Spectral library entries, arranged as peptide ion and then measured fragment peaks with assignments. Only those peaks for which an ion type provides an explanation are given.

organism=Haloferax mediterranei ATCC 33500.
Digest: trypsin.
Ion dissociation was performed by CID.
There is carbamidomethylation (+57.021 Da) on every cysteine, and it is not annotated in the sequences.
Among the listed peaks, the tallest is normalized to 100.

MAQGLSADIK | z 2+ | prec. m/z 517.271
831.461|35 y8
814.429|19 y8-NH3
703.399|70 y7
646.386|25 y6
533.286|41 y5
508.760|25 p-NH3++
508.261|19 p-H2O++
501.244|20 b5
416.232|54 y8++
407.716|33 y8-NH3++
388.171|13 b4
370.151|13 b4-H2O
331.143|39 b3
299.170|31 internal QGL
260.197|51 y2
203.084|61 b2
200.102|27 internal AQ
175.089|79 a2
147.110|22 y1
104.051|59 immonium M
101.070|100 immonium Q
86.094|24 immonium L/I
Confidence: 0.99

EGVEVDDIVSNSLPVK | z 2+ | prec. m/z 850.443
1285.708|26 y12
1186.624|54 y11
843.497|29 y8
839.383|22 b8-H2O
744.426|79 y7
514.253|47 b5
496.236|34 b5-H2O
456.318|31 y4
397.168|37 b4-H2O
343.232|100 y3
286.137|29 b3
268.131|22 b3-H2O
258.146|48 a3
246.178|20 y2
201.121|19 internal SL
187.073|42 b2
147.113|56 y1
72.080|81 immonium V
Confidence: 0.99

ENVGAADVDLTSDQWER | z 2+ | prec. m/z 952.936
1562.687|62 y14
1435.644|83 y12 13C
1434.645|71 y12
1363.605|97 y11
1248.564|32 y10
1149.510|58 y9
1067.488|32 b11-H2O
921.404|100 y7
820.355|51 y6
756.345|63 b8
657.280|27 b7
618.288|50 y4
490.235|29 y3
471.215|56 b5
382.172|65 b4-H2O
244.090|30 b2
175.117|31 y1
102.054|72 a1
Confidence: 0.99